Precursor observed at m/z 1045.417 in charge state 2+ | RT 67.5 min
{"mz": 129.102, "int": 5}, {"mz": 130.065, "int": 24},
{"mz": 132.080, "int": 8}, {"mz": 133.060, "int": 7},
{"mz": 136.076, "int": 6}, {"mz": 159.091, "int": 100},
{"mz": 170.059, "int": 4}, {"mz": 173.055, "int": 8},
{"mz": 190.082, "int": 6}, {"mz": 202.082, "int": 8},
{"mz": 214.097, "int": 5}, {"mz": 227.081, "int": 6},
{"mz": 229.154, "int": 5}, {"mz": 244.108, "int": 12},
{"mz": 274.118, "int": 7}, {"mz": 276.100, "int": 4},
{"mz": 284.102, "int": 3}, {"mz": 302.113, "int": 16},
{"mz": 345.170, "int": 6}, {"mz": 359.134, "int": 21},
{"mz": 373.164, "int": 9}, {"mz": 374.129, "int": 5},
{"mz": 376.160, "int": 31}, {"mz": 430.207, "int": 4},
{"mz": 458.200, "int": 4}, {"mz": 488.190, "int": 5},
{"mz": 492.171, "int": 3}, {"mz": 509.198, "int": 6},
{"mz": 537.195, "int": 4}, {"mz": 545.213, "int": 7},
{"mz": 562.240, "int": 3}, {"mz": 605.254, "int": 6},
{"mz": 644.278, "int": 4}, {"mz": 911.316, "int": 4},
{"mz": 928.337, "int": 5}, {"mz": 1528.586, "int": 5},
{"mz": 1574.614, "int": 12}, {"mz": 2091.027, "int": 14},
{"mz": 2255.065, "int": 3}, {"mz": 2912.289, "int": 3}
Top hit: NSDGYGGNYNSQGVDWWGN
Reliability: strong
Modifications: none | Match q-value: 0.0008 | Taxon: Mus musculus | Precursor neutral mass: 2088.819 Da | Order not shown by the fragments: N1-S2, D3-G4, G6-Y9, N10-D15
Identified fragments:
{"mz": 129.102, "int": 5} = unassigned, {"mz": 130.065, "int": 24} = unassigned,
{"mz": 132.080, "int": 8} = unassigned, {"mz": 133.060, "int": 7} = y1,
{"mz": 136.076, "int": 6} = immonium Y, {"mz": 159.091, "int": 100} = immonium W,
{"mz": 170.059, "int": 4} = unassigned, {"mz": 173.055, "int": 8} = y2-NH3,
{"mz": 190.082, "int": 6} = y2, {"mz": 202.082, "int": 8} = b2,
{"mz": 214.097, "int": 5} = unassigned, {"mz": 227.081, "int": 6} = unassigned,
{"mz": 229.154, "int": 5} = unassigned, {"mz": 244.108, "int": 12} = internal WG,
{"mz": 274.118, "int": 7} = internal DW-CO, {"mz": 276.100, "int": 4} = unassigned,
{"mz": 284.102, "int": 3} = unassigned, {"mz": 302.113, "int": 16} = internal DW,
{"mz": 345.170, "int": 6} = internal WW-CO, {"mz": 359.134, "int": 21} = y3-NH3,
{"mz": 373.164, "int": 9} = internal WW, {"mz": 374.129, "int": 5} = b4,
{"mz": 376.160, "int": 31} = y3, {"mz": 430.207, "int": 4} = unassigned,
{"mz": 458.200, "int": 4} = internal GVDW, {"mz": 488.190, "int": 5} = internal DWW,
{"mz": 492.171, "int": 3} = unassigned, {"mz": 509.198, "int": 6} = a5,
{"mz": 537.195, "int": 4} = b5, {"mz": 545.213, "int": 7} = y4-NH3,
{"mz": 562.240, "int": 3} = y4, {"mz": 605.254, "int": 6} = unassigned,
{"mz": 644.278, "int": 4} = unassigned, {"mz": 911.316, "int": 4} = b9-NH3,
{"mz": 928.337, "int": 5} = b9, {"mz": 1528.586, "int": 5} = b15,
{"mz": 1574.614, "int": 12} = unassigned, {"mz": 2091.027, "int": 14} = unassigned,
{"mz": 2255.065, "int": 3} = unassigned, {"mz": 2912.289, "int": 3} = unassigned

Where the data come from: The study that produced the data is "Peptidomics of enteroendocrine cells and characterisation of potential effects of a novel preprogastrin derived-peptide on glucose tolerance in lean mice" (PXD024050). Organism(s): Mus musculus. Digestion: none; peptides measured without protease treatment. Mass spectrometer: Q Exactive.